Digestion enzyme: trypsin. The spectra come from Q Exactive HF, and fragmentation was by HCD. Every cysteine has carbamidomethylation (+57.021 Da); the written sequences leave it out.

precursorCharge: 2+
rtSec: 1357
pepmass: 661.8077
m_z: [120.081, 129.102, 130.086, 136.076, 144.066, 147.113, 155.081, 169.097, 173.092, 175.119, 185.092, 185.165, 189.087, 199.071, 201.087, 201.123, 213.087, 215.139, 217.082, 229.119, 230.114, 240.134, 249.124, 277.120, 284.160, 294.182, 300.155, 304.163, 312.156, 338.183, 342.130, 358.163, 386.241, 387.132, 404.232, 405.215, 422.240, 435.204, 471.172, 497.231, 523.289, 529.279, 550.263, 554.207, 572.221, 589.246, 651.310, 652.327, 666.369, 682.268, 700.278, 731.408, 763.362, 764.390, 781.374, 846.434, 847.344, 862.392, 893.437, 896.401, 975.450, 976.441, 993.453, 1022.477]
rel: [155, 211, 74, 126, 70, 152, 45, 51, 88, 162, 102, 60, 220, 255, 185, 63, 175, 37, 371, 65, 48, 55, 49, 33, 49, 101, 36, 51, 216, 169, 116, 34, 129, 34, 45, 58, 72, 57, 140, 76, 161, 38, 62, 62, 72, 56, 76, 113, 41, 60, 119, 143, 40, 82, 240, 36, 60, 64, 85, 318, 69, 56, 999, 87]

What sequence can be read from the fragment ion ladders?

Given a precursor m/z of 661.8077 and a charge of 2+, the neutral mass equals 1321.601 Da.

y series, read from the C-terminus, starting from water plus a proton (19.018):
y1 147.113: +128.095 = K
y2 294.182: +147.069 = F
y3 422.240: +128.058 = Q
y4 523.289: +101.049 = T
y5 652.327: +129.038 = E
y6 781.374: +129.047 = E
y7 896.401: +115.027 = D
y8 993.453: +97.052 = P
Mass difference, last y ion to MH+: 329.16 = an open gap

The steps fix <329.16>PDEETQFK, where a mass stands for residues that they leave open.

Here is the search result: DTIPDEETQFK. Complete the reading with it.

DTI weighs 329.159, for the gap of 329.16.
Its calculated mass is 1321.604 Da, and the precursor gives 1321.601.

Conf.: very high
Peak identities:
  120.081 immonium F
  129.102 y1-H2O+
  130.086 y1-NH3+
  147.113 y1+
  185.092 int. PD-CO
  189.087 a2+
  199.071 b2-H2O+
  213.087 int. PD
  215.139 int. TI
  217.082 b2+
  230.114 int. TQ
  294.182 y2+
  312.156 b3-H2O+
  342.130 int. PDE
  404.232 y3-H2O+
  405.215 y3-NH3+
  422.240 y3+
  471.172 int. PDEE
  497.231 y8++
  523.289 y4+
  572.221 int. PDEET
  652.327 y5+
  700.278 int. PDEETQ
  763.362 y6-H2O+
  781.374 y6+
  896.401 y7+
  975.450 y8-H2O+
  993.453 y8+